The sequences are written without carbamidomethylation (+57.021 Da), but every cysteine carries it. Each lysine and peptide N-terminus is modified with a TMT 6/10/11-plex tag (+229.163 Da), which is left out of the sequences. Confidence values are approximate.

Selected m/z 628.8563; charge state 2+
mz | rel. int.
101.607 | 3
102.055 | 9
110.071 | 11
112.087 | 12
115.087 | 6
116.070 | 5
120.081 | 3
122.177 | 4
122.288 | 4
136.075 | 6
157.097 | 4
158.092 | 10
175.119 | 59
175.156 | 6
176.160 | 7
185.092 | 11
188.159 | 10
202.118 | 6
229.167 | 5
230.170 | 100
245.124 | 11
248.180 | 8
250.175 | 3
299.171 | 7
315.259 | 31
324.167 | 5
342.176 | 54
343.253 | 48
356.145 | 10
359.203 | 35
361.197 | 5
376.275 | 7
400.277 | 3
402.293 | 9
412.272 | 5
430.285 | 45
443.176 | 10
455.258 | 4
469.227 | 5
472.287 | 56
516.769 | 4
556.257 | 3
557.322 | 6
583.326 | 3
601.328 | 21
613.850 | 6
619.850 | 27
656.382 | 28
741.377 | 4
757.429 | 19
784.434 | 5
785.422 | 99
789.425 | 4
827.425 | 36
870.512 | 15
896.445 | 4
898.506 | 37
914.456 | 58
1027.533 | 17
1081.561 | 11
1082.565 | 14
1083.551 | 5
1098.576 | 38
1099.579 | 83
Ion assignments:
230.170 whole tag
785.422 b5
175.119 y1
914.456 y8
472.287 y4
342.176 y3-NH3
343.253 b1
430.285 b2
898.506 b6
827.425 y7
359.203 y3
315.259 a1
656.382 b4
619.850 precursor-H2O(2+)
601.328 y5
757.429 a5
870.512 a6
112.087 Imm-R-NH3
245.124 y2-NH3
185.092 SP internal
356.145 PEE internal
443.176 SPEE internal
158.092 y1-NH3
402.293 a2
102.055 Imm-E
412.272 b2-H2O
469.227 PEEI internal
157.097 SP-CO internal
455.258 y4-NH3
896.445 y8-H2O
Possible sequences:
1) LSPEEIPSR - confident
PTMs: only the fixed ones
Formula: C52[13C]4H94N13[15N]O18
Theoretical neutral mass: 1255.6975 Da
Matched intensity: 73%
Bond coverage: 6 of 8
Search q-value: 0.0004
Protein match: Bromodomain adjacent to zinc finger domain 2A (BAZ2A, A0A8V1A3T5)
Protein positions: 597-605
Observed mass: 1255.698 Da
Order taken from the database: P3-E4, P7-S8

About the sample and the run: Taxonomy: Gallus gallus. Conditions of this sample: strain: specific-pathogen-free chicken; material: bursa of Fabricius; fraction: 5. The proteins were cleaved with trypsin. Instrument: Q Exactive Plus; fragmentation: HCD.